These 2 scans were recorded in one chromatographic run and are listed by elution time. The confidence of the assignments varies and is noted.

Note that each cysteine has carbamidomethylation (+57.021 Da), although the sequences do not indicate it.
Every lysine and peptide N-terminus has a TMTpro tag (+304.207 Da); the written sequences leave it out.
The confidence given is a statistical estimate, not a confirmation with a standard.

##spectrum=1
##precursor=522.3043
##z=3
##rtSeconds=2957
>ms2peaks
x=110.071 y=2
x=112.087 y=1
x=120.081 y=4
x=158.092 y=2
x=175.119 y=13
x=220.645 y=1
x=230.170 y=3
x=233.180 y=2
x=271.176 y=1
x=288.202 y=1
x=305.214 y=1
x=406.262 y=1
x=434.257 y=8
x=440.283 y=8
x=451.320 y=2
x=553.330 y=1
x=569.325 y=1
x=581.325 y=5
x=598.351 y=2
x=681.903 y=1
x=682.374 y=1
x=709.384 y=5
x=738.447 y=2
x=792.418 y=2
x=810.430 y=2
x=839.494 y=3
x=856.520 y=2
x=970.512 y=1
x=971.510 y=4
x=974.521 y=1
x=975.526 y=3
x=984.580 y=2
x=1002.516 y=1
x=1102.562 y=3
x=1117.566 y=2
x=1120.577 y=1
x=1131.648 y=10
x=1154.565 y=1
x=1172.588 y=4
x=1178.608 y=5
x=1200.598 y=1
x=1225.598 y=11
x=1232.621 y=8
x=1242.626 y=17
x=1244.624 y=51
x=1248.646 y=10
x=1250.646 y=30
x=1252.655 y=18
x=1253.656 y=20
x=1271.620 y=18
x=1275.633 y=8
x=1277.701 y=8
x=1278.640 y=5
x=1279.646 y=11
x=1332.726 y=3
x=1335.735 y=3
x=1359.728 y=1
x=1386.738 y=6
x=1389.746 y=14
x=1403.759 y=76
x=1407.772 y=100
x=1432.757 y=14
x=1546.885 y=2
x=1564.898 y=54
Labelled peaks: nothing assigned
Hits: none found
Precursor neutral mass: 1563.891 Da

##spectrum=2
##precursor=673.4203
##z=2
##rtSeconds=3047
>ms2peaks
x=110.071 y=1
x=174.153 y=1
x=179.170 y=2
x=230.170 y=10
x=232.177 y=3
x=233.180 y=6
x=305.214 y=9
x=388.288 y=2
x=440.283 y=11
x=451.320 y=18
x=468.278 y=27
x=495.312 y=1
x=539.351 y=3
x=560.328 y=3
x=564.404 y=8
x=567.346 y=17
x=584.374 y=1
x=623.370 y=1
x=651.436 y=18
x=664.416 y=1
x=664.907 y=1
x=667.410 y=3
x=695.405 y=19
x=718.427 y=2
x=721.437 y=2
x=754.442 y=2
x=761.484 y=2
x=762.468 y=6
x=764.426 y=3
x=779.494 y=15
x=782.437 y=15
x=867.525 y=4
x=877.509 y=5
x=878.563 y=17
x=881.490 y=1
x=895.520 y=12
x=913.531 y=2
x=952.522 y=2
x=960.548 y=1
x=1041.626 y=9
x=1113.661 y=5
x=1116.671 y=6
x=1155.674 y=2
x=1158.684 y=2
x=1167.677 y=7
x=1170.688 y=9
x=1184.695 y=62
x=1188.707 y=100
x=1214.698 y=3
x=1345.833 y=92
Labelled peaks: nothing assigned
Hits: unknown
Precursor neutral mass: 1344.826 Da

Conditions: The biological source of the sample is Rattus norvegicus. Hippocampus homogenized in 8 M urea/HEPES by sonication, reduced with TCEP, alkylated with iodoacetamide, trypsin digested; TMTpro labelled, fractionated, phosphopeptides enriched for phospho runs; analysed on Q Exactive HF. Recorded for this sample: material: hippocampus; time: aged (70 weeks old at start); tmt mix: ethanol gavage and water gavage rats; fraction: 14. Protease for the digest: trypsin. Mass spectrometer: Q Exactive HF.